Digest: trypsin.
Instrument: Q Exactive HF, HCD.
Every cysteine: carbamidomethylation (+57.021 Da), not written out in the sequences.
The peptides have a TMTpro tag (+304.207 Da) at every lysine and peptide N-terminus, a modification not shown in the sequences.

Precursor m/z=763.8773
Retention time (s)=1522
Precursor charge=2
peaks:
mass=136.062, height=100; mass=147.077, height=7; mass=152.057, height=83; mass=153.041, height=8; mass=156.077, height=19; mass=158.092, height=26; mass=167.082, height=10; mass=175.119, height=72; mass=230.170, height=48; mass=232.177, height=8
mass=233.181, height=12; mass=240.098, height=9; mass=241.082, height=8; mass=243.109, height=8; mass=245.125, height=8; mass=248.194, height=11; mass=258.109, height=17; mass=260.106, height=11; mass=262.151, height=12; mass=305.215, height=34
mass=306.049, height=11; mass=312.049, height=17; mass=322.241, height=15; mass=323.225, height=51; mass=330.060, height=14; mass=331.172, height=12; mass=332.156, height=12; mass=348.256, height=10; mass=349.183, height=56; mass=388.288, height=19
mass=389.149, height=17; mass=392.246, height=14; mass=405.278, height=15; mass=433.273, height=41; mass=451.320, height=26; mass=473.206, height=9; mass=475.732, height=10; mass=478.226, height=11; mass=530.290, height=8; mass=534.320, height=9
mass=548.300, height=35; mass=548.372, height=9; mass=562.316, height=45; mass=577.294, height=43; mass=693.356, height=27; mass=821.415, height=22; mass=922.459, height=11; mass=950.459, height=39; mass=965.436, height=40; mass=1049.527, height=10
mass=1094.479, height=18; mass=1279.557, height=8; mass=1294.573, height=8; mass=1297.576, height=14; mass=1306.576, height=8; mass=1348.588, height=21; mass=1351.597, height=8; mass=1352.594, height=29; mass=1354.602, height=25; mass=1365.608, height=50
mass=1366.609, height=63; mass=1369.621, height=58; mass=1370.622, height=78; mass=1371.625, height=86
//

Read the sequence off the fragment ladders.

Precursor at m/z 763.8773 and 2+, hence neutral mass 1525.740 Da.

y ions, from the C-terminus, starting at water plus a proton (19.018):
y1 175.119: +156.101 = R
y2 262.151: +87.032 = S
y3 349.183: +87.032 = S
y4 478.226: +129.043 = a gap consistent with E
y5 577.294: +99.068 = V
y 965.436: +388.142 = unidentified residues
y 1094.479: +129.043 = E
From the last y ion to the intact peptide (MH+): 432.27 = Q with the terminal +304.21

b fragments, read from the N-terminus, starting with one proton (1.007):
b1 433.273: +432.266 = Q with the terminal +304.21
b2 562.316: +129.043 = E
b3 693.356: +131.040 = M
b4 821.415: +128.059 = Q
b5 950.459: +129.044 = E
b6 1049.527: +99.068 = V

So far the sequence reads QEMQEV[gap 129.043]SSR, with masses in place of the unread parts.

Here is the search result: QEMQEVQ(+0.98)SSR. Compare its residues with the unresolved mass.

Q(+0.98) accounts for the 129.043 gap (calc. 129.043).
Total: 1525.737 Da calculated, 1525.740 Da from the precursor.

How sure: 99%
Peaks accounted for: y1 = 175.119, y2 = 262.151, y3 = 349.183, y4 = 478.226, y5 = 577.294, y8 = 965.436, y9 = 1094.479, b1 = 433.273, b2 = 562.316, b3 = 693.356, b4 = 821.415, b5 = 950.459, b6 = 1049.527, y1-17 = 158.092, y2-17 = 245.125, y3-18 = 331.172, y3-17 = 332.156, a1 = 405.278, a2 = 534.320, a5 = 922.459, internal-EMQ = 389.149, whole tag = 305.215